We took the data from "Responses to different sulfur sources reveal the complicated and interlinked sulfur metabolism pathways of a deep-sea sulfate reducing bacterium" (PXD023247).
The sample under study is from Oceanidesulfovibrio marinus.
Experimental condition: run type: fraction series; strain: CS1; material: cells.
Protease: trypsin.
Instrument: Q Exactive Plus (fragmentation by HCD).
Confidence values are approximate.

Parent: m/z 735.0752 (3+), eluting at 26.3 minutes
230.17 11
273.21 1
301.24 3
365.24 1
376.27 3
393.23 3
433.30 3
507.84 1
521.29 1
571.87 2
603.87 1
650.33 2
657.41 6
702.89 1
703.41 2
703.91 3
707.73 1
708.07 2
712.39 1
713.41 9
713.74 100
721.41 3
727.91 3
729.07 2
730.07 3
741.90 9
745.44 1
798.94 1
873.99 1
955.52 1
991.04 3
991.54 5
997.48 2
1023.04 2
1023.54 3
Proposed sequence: (+229.16)-YQEFAEQK(+229.16)PTM(+15.99)K(+229.16) 99%
Modified residues: a TMT 6/10/11-plex tag on the N-terminus, a TMT 6/10/11-plex tag on K8, oxidation on M11 and a TMT 6/10/11-plex tag on K12
Elemental formula: C91[13C]12H162N19[15N]3O28S
Explained intensity: 76%
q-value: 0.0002
Assignments:
230.17 11 whole tag
273.21 1 none
301.24 3 none
365.24 1 a1
376.27 3 y1
393.23 3 b1
433.30 3 none
507.84 1 none
521.29 1 b2
571.87 2 y6-CH4SO++
603.87 1 y6++
650.33 2 b3
657.41 6 y4-CH4SO
702.89 1 none
703.41 2 y4-H2O
703.91 3 y8++
707.73 1 none
708.07 2 none
712.39 1 none
713.41 9 none
713.74 100 precursor-CH4SO+++
721.41 3 y4
727.91 3 none
729.07 2 precursor-H2O+++
730.07 3 none
741.90 9 b8++
745.44 1 none
798.94 1 none
873.99 1 none
955.52 1 none
991.04 3 none
991.54 5 none
997.48 2 b6
1023.04 2 none
1023.54 3 none